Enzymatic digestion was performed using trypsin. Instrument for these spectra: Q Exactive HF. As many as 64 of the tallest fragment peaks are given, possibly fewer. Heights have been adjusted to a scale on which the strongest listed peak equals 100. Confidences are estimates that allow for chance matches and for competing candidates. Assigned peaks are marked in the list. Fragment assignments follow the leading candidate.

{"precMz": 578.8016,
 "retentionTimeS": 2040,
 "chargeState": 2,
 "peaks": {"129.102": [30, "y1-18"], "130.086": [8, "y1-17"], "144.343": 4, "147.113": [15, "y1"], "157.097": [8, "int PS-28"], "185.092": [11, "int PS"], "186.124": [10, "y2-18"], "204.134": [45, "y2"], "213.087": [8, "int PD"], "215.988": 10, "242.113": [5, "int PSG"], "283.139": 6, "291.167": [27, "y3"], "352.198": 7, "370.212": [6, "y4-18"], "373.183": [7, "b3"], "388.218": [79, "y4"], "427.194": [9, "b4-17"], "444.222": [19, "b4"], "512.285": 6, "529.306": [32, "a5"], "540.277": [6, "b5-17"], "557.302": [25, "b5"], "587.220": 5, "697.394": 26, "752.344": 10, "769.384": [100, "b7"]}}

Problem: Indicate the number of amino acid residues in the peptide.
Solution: Residues: 11.

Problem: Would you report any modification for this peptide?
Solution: The answer is no.

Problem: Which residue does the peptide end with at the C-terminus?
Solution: Lysine (K)

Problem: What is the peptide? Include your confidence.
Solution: RSEAIPDPSGK
Estimated confidence: almost certain, 99%

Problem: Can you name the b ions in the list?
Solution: b3, b4, b5 and b7.

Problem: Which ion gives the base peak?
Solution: Ion: b7. m/z: 769.384. Corresponds to the first 7 residues (RSEAIPD), charge 1+.

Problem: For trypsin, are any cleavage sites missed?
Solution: Missed sites: 1, after R1.

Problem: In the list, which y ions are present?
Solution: y1, y2, y3 and y4.